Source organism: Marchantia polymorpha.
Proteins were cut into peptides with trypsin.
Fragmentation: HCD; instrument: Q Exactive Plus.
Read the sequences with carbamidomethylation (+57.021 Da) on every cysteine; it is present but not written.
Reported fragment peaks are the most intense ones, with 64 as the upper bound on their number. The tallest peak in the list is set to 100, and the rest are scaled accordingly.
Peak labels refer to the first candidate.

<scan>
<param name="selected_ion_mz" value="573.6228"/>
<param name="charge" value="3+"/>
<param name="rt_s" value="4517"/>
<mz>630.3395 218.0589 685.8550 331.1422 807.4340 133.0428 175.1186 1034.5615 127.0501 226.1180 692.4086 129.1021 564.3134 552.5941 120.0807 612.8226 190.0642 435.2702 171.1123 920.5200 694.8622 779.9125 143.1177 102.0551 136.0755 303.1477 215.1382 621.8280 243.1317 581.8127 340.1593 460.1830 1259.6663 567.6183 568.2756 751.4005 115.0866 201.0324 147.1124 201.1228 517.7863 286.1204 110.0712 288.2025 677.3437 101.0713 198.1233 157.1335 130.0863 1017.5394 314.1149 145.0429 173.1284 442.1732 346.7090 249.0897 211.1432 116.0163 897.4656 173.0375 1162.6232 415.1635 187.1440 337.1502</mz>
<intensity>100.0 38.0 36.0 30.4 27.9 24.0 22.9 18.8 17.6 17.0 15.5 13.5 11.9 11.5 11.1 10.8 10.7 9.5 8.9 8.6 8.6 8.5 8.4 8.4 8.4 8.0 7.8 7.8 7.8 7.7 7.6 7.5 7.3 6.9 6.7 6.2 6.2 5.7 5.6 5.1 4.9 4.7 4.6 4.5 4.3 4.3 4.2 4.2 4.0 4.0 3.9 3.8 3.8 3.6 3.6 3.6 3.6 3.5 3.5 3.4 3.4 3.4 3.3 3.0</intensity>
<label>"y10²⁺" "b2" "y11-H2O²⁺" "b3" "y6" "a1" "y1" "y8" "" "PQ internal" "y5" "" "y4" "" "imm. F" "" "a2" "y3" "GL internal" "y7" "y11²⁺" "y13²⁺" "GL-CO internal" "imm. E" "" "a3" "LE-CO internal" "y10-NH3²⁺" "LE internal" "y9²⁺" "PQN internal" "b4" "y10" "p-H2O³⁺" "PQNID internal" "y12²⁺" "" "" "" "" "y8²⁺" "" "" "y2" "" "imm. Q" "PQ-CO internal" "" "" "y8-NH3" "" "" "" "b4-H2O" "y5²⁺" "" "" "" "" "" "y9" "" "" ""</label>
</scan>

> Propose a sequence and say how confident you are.
CGLEPQNIDKEFLR
Chance of being right: 99%

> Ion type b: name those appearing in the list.
b2, b3 and b4.

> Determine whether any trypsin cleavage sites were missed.
Cleavage was missed after K10, for a total of 1.